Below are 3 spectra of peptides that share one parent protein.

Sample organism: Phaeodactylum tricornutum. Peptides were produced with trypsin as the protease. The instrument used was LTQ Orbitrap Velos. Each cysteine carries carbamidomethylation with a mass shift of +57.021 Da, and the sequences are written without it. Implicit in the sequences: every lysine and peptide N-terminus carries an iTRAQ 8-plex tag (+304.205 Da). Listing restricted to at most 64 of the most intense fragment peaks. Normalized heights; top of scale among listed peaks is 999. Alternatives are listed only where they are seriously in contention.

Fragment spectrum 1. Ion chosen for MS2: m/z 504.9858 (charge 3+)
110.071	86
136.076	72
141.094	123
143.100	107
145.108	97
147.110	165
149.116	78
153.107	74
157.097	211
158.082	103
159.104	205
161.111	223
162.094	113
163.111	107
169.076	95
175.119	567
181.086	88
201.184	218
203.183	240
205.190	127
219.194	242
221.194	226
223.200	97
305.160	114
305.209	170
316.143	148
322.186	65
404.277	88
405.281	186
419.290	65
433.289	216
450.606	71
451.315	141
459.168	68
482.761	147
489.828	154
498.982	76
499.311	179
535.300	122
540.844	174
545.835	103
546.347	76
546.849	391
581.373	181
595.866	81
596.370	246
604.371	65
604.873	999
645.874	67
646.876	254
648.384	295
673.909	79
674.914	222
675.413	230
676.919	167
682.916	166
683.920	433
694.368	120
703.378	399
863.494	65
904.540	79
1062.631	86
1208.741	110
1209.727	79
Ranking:
1. QKLNVFR [0.99]
Assignments:
ion	m/z
y1	175.119
y2-NH3	305.160
y2	322.186
a1	405.281
b2^2+	433.289
b3^2+	489.828
precursor-H2O^3+	498.982
precursor-NH3^3+	499.311
y4	535.300
y6^2+	540.844
b4^2+	546.849
y5	648.384

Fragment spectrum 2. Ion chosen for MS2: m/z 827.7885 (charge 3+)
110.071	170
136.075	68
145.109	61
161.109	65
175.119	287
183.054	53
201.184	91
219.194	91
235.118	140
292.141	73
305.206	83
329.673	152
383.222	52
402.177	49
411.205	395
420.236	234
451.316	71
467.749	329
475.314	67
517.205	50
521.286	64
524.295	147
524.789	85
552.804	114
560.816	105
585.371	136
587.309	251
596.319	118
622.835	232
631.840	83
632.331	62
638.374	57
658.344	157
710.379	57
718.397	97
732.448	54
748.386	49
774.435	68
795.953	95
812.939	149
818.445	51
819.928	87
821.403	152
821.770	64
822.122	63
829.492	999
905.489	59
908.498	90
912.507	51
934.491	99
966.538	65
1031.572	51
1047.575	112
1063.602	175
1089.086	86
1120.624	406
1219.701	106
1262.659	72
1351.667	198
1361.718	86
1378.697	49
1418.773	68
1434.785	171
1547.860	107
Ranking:
1. DTHYLIGSAVGPHPFPTIVR [0.99]
Assignments:
ion	m/z
immonium H	110.071
immonium Y	136.075
y1	175.119
int PH	235.118
int GPH	292.141
b3^2+	329.673
int THY	402.177
b4^2+	411.205
b1	420.236
b5^2+	467.749
b2	521.286
b6^2+	524.295
b7^2+	552.804
y10^2+	560.816
y5	585.371
b8-H2O^2+	587.309
b8^2+	596.319
b9-H2O^2+	622.835
b9^2+	631.840
b3	658.344
y6	732.448
y15^2+	774.435
b4	821.403
precursor-NH3^3+	822.122
y7	829.492
y17^2+	912.507
b5	934.491
y8	966.538
y19^2+	1031.572
b6	1047.575
y9	1063.602
y10	1120.624
y11	1219.701
b9	1262.659
b10	1361.718
b11	1418.773
y14	1434.785
y15	1547.860

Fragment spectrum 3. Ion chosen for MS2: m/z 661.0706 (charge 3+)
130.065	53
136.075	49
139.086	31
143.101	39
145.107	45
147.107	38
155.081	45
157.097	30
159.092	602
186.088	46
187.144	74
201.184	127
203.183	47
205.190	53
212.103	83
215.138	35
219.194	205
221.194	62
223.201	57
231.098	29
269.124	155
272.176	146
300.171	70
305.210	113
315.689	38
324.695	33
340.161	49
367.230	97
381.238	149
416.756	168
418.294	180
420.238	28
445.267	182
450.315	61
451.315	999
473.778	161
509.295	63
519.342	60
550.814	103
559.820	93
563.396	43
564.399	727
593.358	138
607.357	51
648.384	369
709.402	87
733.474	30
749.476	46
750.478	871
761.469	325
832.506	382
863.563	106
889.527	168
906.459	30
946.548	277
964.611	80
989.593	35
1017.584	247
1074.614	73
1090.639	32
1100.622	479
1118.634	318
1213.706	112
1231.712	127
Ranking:
1. LTELAGGATIWLK [0.99]
Assignments:
ion	m/z
immonium W	159.092
int AGG	186.088
int TI-CO	187.144
int TI	215.138
int TE	231.098
int IW-CO	272.176
int IW	300.171
cleaved tag	305.210
y3-NH3^2+	367.230
b1	418.294
y1	451.315
b2	519.342
y2	564.399
b3	648.384
a4	733.474
y3	750.478
b4	761.469
b5	832.506
y4	863.563
b6	889.527
b7	946.548
y5	964.611
a8	989.593
b8	1017.584
a9	1090.639
b9-H2O	1100.622
b9	1118.634
b10-H2O	1213.706
b10	1231.712

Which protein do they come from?
tryptophan synthase (PTTT1_LOCUS4476, A0A8J9X0N1).

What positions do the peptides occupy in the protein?
LTELAGGATIWLK (76-88), QKLNVFR (154-160), DTHYLIGSAVGPHPFPTIVR (195-214).

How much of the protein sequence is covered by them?
40 out of 407 residues (10%).